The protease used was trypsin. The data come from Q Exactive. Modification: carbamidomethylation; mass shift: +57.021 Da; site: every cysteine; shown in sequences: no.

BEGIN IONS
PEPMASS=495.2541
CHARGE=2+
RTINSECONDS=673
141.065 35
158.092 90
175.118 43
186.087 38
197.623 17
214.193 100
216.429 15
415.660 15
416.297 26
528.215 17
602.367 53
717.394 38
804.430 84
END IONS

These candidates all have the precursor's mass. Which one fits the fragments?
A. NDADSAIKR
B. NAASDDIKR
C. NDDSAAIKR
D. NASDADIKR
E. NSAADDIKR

D, NASDADIKR.

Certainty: high, 99%
Interpreted peaks: 158.092 -> a2+, 175.118 -> y1+, 186.087 -> b2+, 416.297 -> y3+, 602.367 -> y5+, 717.394 -> y6+, 804.430 -> y7+